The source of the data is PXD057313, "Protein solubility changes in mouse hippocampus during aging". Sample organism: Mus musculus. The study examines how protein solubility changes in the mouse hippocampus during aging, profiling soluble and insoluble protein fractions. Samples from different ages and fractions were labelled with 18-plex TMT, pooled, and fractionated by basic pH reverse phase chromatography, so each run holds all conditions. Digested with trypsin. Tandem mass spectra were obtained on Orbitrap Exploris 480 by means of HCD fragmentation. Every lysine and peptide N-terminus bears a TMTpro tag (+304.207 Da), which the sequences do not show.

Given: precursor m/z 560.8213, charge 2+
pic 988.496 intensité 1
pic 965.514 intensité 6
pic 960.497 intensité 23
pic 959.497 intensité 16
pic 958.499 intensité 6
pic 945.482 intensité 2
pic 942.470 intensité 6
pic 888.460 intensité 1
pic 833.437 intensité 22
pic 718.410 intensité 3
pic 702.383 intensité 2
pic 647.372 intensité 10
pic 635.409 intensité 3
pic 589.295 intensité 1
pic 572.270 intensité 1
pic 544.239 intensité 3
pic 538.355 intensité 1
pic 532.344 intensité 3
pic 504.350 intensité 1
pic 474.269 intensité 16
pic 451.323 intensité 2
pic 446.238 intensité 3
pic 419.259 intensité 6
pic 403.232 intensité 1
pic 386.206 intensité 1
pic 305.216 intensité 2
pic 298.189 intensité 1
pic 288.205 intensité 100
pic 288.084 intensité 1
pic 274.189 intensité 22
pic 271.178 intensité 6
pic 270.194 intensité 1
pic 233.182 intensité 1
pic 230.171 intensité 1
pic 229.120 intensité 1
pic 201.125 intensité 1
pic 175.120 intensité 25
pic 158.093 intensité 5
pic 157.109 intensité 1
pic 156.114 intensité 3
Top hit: NLDADLR (secure, 99%)
Chemical formula: C41[13C]7H82N12[15N]2O16 | Intensity explained: 67% | Protein: Putative RNA-binding protein 15B (Rbm15b, Q6PHZ5) | Protein's organism: Mus musculus | Observed mass: 1119.628 Da
Ions assigned:
- 175.120: y1
- 288.205: y2
- 403.232: y3
- 474.269: y4
- 589.295: y5
- 702.383: y6
- 419.259: b1
- 532.344: b2
- 647.372: b3
- 718.410: b4
- 833.437: b5
- 157.109: y1-H2O
- 158.093: y1-NH3
- 270.194: y2-H2O
- 271.178: y2-NH3
- 386.206: y3-NH3
- 572.270: y5-NH3
- 504.350: a2
- 201.125: int(LD-CO)
- 229.120: int(LD)
- 305.216: intact tag